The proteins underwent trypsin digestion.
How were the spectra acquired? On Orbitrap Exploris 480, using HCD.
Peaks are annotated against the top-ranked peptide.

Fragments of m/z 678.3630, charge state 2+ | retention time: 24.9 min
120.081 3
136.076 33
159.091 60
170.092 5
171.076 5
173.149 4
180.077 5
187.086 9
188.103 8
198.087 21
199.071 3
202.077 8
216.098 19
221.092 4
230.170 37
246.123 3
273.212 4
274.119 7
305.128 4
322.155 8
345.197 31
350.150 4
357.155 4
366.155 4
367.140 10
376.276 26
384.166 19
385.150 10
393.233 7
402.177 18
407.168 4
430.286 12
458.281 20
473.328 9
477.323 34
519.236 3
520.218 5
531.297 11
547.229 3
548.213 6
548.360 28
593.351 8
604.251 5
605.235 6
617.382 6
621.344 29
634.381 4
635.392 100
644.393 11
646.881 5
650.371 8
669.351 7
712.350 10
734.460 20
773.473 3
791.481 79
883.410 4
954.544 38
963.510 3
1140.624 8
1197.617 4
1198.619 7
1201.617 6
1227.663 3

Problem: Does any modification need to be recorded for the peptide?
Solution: Yes, the peptide carries a TMT 6/10/11-plex tag on K10.

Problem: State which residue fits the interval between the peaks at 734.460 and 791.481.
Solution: The peaks are 57.021 apart, matching glycine (G) with residue mass 57.021.

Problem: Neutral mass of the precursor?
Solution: Evaluating 2 × (m/z − 1.00728) gives 1354.711 Da.

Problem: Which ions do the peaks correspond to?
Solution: 376.276: y1+, 477.323: y2+, 548.360: y3+, 635.392: y4+, 734.460: y5+, 791.481: y6+, 954.544: y7+, 1140.624: y8+, 1227.663: y9+, 216.098: b2+, 402.177: b3+, 617.382: y4-H2O+, 773.473: y6-H2O+, 198.087: b2-H2O+, 199.071: b2-NH3+, 384.166: b3-H2O+, 385.150: b3-NH3+, 547.229: b4-H2O+, 548.213: b4-NH3+, 604.251: b5-H2O+, 605.235: b5-NH3+, 188.103: a2+, 669.351: p-H2O++, 221.092: int YG, 246.123: int SW-CO, 274.119: int SW, 322.155: int WY-CO, 350.150: int WY, 407.168: int WYG, 136.076: immonium Y, 159.091: immonium W, 230.170: tag ion

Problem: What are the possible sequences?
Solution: QSWYGVSATK[+229.1629]
Match confidence: secure, 99%

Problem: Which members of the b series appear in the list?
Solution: b2 and b3.